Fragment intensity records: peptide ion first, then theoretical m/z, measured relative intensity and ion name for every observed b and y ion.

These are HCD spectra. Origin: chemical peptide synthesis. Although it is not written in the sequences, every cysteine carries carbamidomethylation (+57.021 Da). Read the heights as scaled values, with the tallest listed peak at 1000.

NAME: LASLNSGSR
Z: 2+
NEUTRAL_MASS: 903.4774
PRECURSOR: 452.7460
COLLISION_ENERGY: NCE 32
(175.119, 40) y_1
(185.128, 343) b_2
(260.627, 7) y_5^2
(262.151, 12) y_2
(272.160, 113) b_3
(317.169, 11) y_6^2
(319.172, 67) y_3
(360.685, 7) y_7^2
(385.245, 3) b_4
(406.204, 181) y_4
(499.287, 2) b_5
(520.247, 546) y_5
(633.331, 192) y_6
(720.363, 1000) y_7
(791.401, 355) y_8

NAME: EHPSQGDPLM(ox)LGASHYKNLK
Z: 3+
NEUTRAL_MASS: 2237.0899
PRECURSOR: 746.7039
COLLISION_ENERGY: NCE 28
(147.113, 40) y_1
(260.197, 20) y_2
(267.109, 729) b_2
(364.162, 11) b_3
(374.240, 48) y_3
(376.154, 7) b_7^2
(401.732, 6) y_6^2
(424.680, 28) b_8^2
(445.248, 9) y_7^2
(451.194, 8) b_4
(481.222, 11) b_9^2
(502.335, 31) y_4
(509.277, 37) y_9^2
(554.740, 33) b_10^2
(565.819, 27) y_10^2
(579.252, 8) b_5
(639.337, 46) y_11^2
(665.398, 38) y_5
(744.406, 204) y_13^2
(751.301, 79) b_7
(801.919, 11) y_14^2
(802.457, 39) y_6
(830.430, 74) y_15^2
(848.353, 19) b_8
(868.888, 8) b_16^2
(889.489, 51) y_7
(894.459, 30) y_16^2
(937.975, 77) y_17^2
(960.526, 29) y_8
(961.437, 50) b_9
(986.501, 1000) y_18^2
(1017.548, 110) y_9
(1108.473, 17) b_10
(1130.632, 65) y_10
(1277.667, 22) y_11
(1487.804, 44) y_13

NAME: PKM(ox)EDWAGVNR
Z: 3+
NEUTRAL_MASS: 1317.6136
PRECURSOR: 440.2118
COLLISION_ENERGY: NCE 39
(175.119, 594) y_1
(226.155, 140) b_2
(289.162, 247) y_2
(373.190, 57) b_3
(388.230, 92) y_3
(445.252, 1000) y_4
(502.233, 68) b_4
(516.289, 511) y_5
(617.260, 74) b_5
(702.368, 58) y_6

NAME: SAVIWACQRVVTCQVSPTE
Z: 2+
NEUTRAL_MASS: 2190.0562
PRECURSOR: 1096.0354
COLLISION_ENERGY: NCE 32
(249.108, 306) y_2
(258.145, 364) b_3
(346.161, 1000) y_3
(371.229, 115) b_4
(433.193, 625) y_4
(557.308, 36) b_5
(1072.536, 97) b_9
(1171.604, 56) b_10
(1270.672, 352) b_11
(1371.720, 119) b_12
(1563.725, 49) y_13
(1845.910, 56) b_16